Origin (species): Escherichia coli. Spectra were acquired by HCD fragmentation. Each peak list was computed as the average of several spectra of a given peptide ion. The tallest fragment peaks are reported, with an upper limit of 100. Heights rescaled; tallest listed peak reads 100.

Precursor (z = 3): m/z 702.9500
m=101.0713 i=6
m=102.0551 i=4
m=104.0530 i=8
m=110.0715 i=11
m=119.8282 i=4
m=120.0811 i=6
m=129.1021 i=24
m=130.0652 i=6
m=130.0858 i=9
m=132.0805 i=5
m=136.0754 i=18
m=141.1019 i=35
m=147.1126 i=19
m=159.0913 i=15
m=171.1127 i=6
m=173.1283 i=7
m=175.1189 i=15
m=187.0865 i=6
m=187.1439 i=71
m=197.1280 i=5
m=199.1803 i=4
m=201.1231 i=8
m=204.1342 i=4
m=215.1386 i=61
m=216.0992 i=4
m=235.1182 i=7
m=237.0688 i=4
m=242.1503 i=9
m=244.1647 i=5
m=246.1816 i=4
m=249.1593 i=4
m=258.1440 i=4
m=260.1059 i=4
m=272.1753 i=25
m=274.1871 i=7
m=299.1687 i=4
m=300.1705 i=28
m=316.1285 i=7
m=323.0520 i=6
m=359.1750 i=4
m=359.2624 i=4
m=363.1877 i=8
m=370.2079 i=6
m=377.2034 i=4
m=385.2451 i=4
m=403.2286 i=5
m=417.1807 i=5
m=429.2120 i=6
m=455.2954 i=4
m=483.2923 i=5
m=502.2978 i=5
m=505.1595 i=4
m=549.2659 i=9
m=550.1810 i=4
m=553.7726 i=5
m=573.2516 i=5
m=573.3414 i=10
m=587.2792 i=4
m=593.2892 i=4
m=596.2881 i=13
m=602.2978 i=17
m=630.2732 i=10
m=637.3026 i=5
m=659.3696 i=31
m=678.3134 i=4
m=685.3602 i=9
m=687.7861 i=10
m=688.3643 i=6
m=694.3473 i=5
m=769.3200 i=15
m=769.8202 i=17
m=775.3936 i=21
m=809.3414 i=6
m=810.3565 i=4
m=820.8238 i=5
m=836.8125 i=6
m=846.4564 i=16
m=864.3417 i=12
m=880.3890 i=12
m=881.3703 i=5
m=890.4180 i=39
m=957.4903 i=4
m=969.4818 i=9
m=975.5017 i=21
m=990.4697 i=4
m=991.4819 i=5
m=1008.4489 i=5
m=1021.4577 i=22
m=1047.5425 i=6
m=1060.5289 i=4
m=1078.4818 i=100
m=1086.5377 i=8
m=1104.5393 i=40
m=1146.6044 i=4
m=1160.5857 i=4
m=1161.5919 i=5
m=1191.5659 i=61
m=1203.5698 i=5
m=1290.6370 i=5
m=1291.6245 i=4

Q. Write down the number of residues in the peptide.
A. Peptide length = 18 residues.

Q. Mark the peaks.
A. 147.1126: y1 +K; 363.1877: y3 +SE; 549.2659: y4 +W; 678.3134: y5 +E; 809.3414: y6 +M; 880.3890: y7 +A; 1008.4489: y8 +Q; 573.2516: y9^2 +H; 630.2732: y11^2 +GG; 687.7861: y12^2 +D; 769.3200: y13^2 +Y; 820.8238: y14^2 +C; 864.3417: y15^2 +S; 129.1021: y1-H2O; 130.0858: y1-NH3; 258.1440: y2-H2O; 130.0652: y2-NH3^2; 101.0713: imm. Q; 102.0551: imm. E; 104.0530: imm. M; 110.0715: imm. H; 136.0754: imm. Y; 159.0913: imm. W; 769.8202: y13^2 iso1; 810.3565: y6 iso1

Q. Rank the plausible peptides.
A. CYISCYDGGHQAMEWSEK
Match confidence: 99%

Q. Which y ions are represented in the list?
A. y1, y3, y4, y5, y6, y7, y8, y9, y11, y12, y13, y14 and y15.

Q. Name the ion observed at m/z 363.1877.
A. Ion y3 is the peak at m/z 363.1877: the last 3 residues (SEK), charge 1+.

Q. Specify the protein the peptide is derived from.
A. NAD-dependent dihydropyrimidine dehydrogenase subunit PreA (preA, P25889), residues 350 to 367.